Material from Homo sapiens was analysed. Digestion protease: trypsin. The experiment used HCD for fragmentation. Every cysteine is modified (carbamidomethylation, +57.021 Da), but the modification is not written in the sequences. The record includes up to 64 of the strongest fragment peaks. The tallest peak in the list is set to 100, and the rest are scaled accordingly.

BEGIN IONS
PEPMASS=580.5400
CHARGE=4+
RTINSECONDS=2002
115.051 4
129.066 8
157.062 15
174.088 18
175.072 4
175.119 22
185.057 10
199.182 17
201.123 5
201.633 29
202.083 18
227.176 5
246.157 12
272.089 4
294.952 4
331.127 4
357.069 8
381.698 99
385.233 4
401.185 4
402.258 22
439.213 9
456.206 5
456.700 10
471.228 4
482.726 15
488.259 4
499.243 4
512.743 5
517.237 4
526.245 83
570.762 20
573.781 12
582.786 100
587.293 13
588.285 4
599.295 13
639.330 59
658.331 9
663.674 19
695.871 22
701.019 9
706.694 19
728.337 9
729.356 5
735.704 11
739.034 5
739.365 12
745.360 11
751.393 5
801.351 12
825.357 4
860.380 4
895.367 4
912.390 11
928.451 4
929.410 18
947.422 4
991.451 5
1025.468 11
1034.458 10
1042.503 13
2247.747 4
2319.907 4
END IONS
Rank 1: NSEGRQEQLLLSSDSASDRAR
Reliability: 99%
Mods: none; Formula: C91H155N33O38; Theoretical neutral mass: 2318.1211 Da; Intensity explained: 85%; Neutral mass: 2318.131 Da
Peak labels: 157.062 SS-H2O internal | 174.088 a2 | 175.072 SS internal | 175.119 y1 | 185.057 b2-NH3 | 199.182 LL-CO internal | 201.123 LS internal | 201.633 y3²⁺ | 202.083 b2 | 227.176 LL internal | 246.157 y2 | 331.127 b3 | 381.698 y7²⁺ | 385.233 y3-NH3 | 401.185 b7²⁺ | 402.258 y3 | 439.213 y8²⁺ | 456.206 b8-H2O²⁺ | 456.700 b8-NH3²⁺ | 482.726 y9²⁺ | 512.743 b9-H2O²⁺ | 517.237 y10-H2O²⁺ | 526.245 y10²⁺ | 573.781 y11-H2O²⁺ | 582.786 y11²⁺ | 587.293 y5-NH3 | 639.330 y12²⁺ | 658.331 y6-NH3 | 663.674 y18³⁺ | 695.871 y13²⁺ | 706.694 y19³⁺ | 735.704 y20³⁺ | 745.360 y7-NH3 | 751.393 y14-NH3²⁺ | 801.351 b7 | 860.380 y8-NH3 | 912.390 b8-NH3 | 929.410 b8 | 947.422 y9-NH3 | 1025.468 b9-NH3 | 1034.458 y10-NH3 | 1042.503 b9